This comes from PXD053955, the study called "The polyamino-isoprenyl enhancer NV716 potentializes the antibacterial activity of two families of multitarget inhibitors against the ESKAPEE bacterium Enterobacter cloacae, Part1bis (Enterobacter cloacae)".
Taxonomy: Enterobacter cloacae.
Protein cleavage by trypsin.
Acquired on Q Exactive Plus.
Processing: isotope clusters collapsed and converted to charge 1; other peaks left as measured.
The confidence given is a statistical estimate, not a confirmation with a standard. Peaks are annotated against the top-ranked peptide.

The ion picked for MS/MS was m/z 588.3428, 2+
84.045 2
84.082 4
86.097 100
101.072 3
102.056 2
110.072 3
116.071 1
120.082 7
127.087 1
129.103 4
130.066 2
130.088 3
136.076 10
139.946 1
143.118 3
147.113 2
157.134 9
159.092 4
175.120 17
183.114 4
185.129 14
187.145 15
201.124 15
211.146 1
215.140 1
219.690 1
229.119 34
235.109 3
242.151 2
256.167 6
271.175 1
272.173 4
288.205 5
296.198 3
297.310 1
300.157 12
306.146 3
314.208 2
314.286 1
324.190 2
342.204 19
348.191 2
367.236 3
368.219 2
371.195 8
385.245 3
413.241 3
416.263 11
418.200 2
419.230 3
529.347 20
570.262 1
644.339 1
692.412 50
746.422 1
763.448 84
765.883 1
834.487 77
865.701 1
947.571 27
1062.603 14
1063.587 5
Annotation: {"y1 +R": 175.12, "y2 +L": 288.21, "y3 +Q": 416.26, "y4 +L": 529.35, "y5 +Y": 692.41, "y6 +A": 763.45, "y7 +A": 834.49, "y8 +L": 947.57, "y9 +D": 1062.60, "b2 +ID": 229.12, "b3 +L": 342.20, "b4 +A": 413.24, "y2-NH3": 271.18, "y6-NH3": 746.42, "b3-H2O": 324.19, "a2": 201.12, "a3": 314.21, "a4": 385.25, "internal LA-CO": 157.13, "internal LA": 185.13, "internal AY": 235.11, "internal LQ": 242.15, "internal LAA": 256.17, "internal DLA": 300.16, "internal AAY": 306.15, "internal AYL": 348.19, "internal DLAA": 371.20, "internal LAAY": 419.23, "immonium Q-NH3": 84.05, "immonium L/I": 86.10, "immonium Q": 101.07, "immonium Y": 136.08}
Interpretation: IDLAAYLQLR
Chance of being right: 50%
Other candidates: LDLAAYLQLR (prob. 50%)
Mass alone cannot separate the I and L versions.
Neutral mass: 1174.671 Da